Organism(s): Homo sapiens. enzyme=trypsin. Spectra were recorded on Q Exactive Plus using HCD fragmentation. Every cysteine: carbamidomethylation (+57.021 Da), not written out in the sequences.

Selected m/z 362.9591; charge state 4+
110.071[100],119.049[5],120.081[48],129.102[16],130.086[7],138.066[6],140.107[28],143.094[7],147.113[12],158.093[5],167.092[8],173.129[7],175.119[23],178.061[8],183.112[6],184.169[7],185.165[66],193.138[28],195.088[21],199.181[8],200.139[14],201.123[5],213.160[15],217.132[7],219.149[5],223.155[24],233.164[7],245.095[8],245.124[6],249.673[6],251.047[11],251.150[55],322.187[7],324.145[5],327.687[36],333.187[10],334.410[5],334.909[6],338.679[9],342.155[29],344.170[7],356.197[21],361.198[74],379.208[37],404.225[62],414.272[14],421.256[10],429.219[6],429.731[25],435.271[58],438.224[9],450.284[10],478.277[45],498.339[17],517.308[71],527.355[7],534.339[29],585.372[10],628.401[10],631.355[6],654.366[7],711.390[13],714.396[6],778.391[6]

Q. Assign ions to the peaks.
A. y1+ +R (175.119), y3+ +AS (333.187), y4+ +A (404.225), y5+ +L (517.308), y6+ +H (654.366), y6++ (327.687), y7+ +G (711.390), y7++ (356.197), y8++ +F (429.731), b2+ +HL (251.150), b3+ +Q (379.208), b4+ +V (478.277), y1-NH3+ (158.093), y2-NH3+ (245.124), b3-H2O+ (361.198), a2+ (223.155), a4+ (450.284), int GH-CO (167.092), int VI-CO (185.165), int GH (195.088), int VI (213.160), int HLA (322.187), int FGH (342.155), Imm-H (110.071), Imm-F (120.081)

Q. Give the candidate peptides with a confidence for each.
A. HLQVIFGHLAASR (0.99)

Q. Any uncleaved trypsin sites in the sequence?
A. None were missed.